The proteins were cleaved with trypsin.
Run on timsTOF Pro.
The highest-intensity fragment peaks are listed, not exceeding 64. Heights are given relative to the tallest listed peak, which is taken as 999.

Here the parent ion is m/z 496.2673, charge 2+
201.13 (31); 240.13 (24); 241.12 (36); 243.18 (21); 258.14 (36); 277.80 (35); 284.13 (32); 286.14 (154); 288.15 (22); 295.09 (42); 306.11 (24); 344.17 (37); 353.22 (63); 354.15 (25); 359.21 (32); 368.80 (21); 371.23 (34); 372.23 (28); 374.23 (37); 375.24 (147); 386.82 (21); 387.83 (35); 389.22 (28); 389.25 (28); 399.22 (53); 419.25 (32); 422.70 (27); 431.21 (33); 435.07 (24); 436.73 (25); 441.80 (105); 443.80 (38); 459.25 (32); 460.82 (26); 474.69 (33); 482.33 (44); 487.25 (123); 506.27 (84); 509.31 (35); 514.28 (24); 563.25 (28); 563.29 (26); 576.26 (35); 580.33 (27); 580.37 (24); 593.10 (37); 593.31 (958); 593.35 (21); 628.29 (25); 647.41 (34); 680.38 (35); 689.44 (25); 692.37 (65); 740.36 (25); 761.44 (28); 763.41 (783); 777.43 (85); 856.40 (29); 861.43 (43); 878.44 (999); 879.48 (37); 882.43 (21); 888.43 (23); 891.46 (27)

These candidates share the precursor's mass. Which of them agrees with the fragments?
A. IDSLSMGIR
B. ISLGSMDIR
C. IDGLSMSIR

C: IDGLSMSIR. Matched b and y ions per candidate: 3 for A, 3 for B and 7 for C.

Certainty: 99%
Marked peaks:
375.24: y3+
506.27: y4+
593.31: y5+
763.41: y7+
878.44: y8+
286.14: b3+
399.22: b4+
431.21: y8-NH3++
201.13: a2+
371.23: a4+
487.25: prec-H2O++
306.11: SMS internal